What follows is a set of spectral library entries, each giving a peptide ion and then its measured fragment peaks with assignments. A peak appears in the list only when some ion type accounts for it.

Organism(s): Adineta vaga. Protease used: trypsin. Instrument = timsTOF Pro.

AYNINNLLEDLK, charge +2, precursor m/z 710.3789
207.115 6 a2
235.108 6 b2
260.197 9 y2
278.116 10 YN internal
342.178 8 NIN internal
349.154 36 b3
375.228 10 y3
434.241 17 a4
455.263 4 INNL internal
456.220 9 NINN internal
462.236 9 b4
504.268 32 y4
559.253 5 b5-NH3
617.352 54 y5
666.347 10 y11-NH3 2+
690.322 4 b6
730.440 38 y6
786.379 6 b7-NH3
803.401 7 b7
844.478 47 y7
958.519 100 y8
1071.607 46 y9
1168.625 14 y10-NH3
1185.652 38 y10
Confidence: 99%

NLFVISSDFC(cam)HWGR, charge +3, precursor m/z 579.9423
200.141 7 a2
261.159 8 LF internal
375.205 40 b3
403.184 6 ISSD internal
418.219 9 y3
532.726 13 y8 2+
555.279 30 y4
576.239 68 y9 2+
682.315 17 y11 2+
698.275 6 y5-NH3
715.312 42 y5
862.381 50 y6
977.404 27 y7
1064.427 57 y8
1134.457 13 y9-NH3
1151.471 98 y9
1264.559 86 y10
1363.624 51 y11
1510.688 100 y12
Confidence: 99%

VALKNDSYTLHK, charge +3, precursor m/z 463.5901
251.152 7 LH internal
284.172 19 y2
358.172 5 KND internal
397.256 28 y3
427.268 8 ALKN internal
498.306 45 y4
553.289 35 b10 2+
609.827 16 y10 2+
641.359 11 b6
643.353 8 y5-H2O
645.349 14 y11 2+
661.369 24 y5
710.373 16 b7-H2O
728.392 16 b7
748.400 34 y6
845.406 13 y7-H2O
863.425 34 y7
959.453 32 y8-H2O
977.471 100 y8
1087.569 14 b10-H2O
1105.559 17 y9
1272.657 11 y11-NH3
Confidence: 99%

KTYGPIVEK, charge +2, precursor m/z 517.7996
258.146 19 y2-H2O
268.164 5 GPI internal
318.147 9 YGP internal
367.233 7 GPIV internal
375.227 7 y3
431.227 8 YGPI internal
433.212 7 b4-NH3
450.234 8 b4
508.790 14 precursor-H2O 2+
547.287 6 b5
585.360 10 y5
624.369 7 y6-H2O
642.383 59 y6
643.343 20 b6-NH3
660.368 37 b6
731.449 15 a7
741.423 15 b7-H2O
759.445 22 b7
787.437 7 y7-H2O
805.446 94 y7
888.480 26 b8
906.495 100 y8
Confidence: 99%

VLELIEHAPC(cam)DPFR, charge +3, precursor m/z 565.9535
267.109 5 EH internal
338.210 6 LEL-H2O internal
342.204 8 b3
356.219 3 LEL internal
419.242 40 y3
451.233 4 IEHA internal
493.280 7 LIEH internal
500.230 17 y8 2+
621.292 34 y10 2+
677.831 25 y11 2+
694.298 15 y5
791.352 100 y6
862.392 36 y7
999.448 19 y8
1128.490 16 y9
1465.698 11 y12-H2O
1483.705 74 y12
1596.779 41 y13
Confidence: 99%

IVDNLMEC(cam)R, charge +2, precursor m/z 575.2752
328.186 6 b3
335.149 4 y2
343.163 4 DNL internal
425.200 5 b4-NH3
442.232 4 b4
464.193 10 y3
578.206 6 y4-NH3
595.231 46 y4
708.316 21 y5
822.359 28 y6
920.362 14 y7-NH3
937.386 100 y7
1019.422 8 y8-NH3
1036.458 27 y8
Confidence: 99%